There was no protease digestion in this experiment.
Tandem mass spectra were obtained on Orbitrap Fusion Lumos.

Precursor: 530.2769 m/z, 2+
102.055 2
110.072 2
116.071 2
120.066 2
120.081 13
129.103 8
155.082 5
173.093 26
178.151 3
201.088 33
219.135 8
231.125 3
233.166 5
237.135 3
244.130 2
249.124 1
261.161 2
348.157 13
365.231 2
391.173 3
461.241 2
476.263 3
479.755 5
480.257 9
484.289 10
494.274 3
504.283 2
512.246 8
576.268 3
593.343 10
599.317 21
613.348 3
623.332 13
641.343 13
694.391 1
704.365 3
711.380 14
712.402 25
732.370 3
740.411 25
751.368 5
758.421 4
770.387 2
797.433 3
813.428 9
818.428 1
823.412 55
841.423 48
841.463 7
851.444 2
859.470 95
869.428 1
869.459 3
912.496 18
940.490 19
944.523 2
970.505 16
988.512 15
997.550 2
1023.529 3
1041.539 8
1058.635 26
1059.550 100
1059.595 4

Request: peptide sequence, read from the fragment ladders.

Charge 2+ and m/z 530.2769 put the neutral mass of the precursor at 1058.539 Da.

Starting from water plus a proton (19.018), the y series reads from the C-terminus:
y1 120.066: +101.048 = T
y2 219.135: +99.069 = V
y4 484.289: +265.154 = maybe H + K; order not shown
y5 599.317: +115.028 = D
y6 712.402: +113.085 = L/I
y7 859.470: +147.068 = F
y8 988.512: +129.042 = E
Gap from the last y ion to MH+: 71.03 = A

b ions: N-terminus first, starting mass one proton (1.007):
b2 201.088: +200.081 = maybe A + E, or C + P; order not shown
b3 348.157: +147.069 = F
b4 461.241: +113.084 = L/I
b5 576.268: +115.027 = D
b6 704.365: +128.097 = K
b7 841.423: +137.058 = H
b8 940.490: +99.067 = V
Remainder from the last b ion to MH+ minus water: 101.05 = T

The peptide AEFLDKHVT is the match, with a theoretical mass of 1058.540 Da. The mass differences alone cannot distinguish L from I.

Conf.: 99%
What each peak is:
* 102.055 = y1-H2O
* 110.072 = immonium H
* 120.066 = y1
* 120.081 = immonium F
* 173.093 = a2
* 201.088 = b2
* 219.135 = y2
* 233.166 = internal-FL-CO
* 237.135 = internal-HV
* 244.130 = internal-DK
* 261.161 = internal-FL
* 348.157 = b3
* 365.231 = internal-KHV
* 461.241 = b4
* 480.257 = internal-DKHV
* 484.289 = y4
* 494.274 = internal-LDKH
* 504.283 = internal-FLDK
* 576.268 = b5
* 599.317 = y5
* 694.391 = y6-H2O
* 704.365 = b6
* 712.402 = y6
* 813.428 = a7
* 823.412 = b7-H2O
* 841.423 = b7
* 841.463 = y7-H2O
* 859.470 = y7
* 912.496 = a8
* 940.490 = b8
* 970.505 = y8-H2O
* 988.512 = y8
* 1059.550 = p